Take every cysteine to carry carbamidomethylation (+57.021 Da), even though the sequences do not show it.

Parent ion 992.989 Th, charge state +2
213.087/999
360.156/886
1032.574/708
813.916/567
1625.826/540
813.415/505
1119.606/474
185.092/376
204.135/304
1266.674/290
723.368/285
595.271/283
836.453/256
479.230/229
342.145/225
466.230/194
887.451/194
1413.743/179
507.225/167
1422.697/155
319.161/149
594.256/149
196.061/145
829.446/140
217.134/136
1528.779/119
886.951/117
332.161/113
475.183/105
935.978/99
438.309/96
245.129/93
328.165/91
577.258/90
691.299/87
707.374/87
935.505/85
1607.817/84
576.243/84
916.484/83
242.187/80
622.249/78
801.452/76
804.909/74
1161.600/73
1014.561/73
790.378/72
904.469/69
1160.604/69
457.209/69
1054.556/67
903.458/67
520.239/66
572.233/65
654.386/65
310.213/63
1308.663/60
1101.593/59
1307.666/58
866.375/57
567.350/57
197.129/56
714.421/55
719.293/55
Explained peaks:
  204.135 y_2+ +GK
  319.161 y_3+ +D
  466.230 y_4+ +F
  595.271 y_5+ +E
  723.368 y_6+ +K
  836.453 y_7+ +L
  1032.574 y_9+ +PV
  1119.606 y_10+ +S
  1266.674 y_11+ +F
  1413.743 y_12+ +F
  707.374 y_12++
  1528.779 y_13+ +D
  1625.826 y_14+ +P
  813.415 y_14++
  886.951 y_15++ +F
  213.087 b_2+ +DP
  360.156 b_3+ +F
  457.209 b_4+ +P
  572.233 b_5+ +D
  866.375 b_7+ +FF
  577.258 y_5-H2O+
  1014.561 y_9-H2O+
  1101.593 y_10-H2O+
  1607.817 y_14-H2O+
  804.909 y_14-NH3++
  342.145 b_3-H2O+
  185.092 a_2+
  332.161 a_3+
  197.129 int PV
  217.134 int PF-CO
  242.187 int LK
  245.129 int PF
  310.213 int PVL
  438.309 int PVLK
  479.230 int FFSP
  507.225 int FPDF
  520.239 int KEFD
  567.350 int PVLKE
  594.256 int PDFFS
  714.421 int PVLKEF
  813.916 y_14++ M+1
  887.451 y_15++ M+1
Peptide: DPFPDFFSPVLKEFDGK
Reliability: confident, 99%
Chemical formula: C96H133N19O27
Calculated monoisotopic mass: 1983.9618 Da
Explained intensity: 84%
Backbone bonds with an ion: 13 of 16
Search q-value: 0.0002
Neutral mass: 1983.963 Da
Residues whose order the peaks leave open: D1-P2, P9-V10, G16-K17

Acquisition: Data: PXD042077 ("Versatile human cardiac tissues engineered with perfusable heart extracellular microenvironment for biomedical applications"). The specimen is from Sus scrofa domesticus. Proteolysis: trypsin. Acquired on Q Exactive HF with HCD.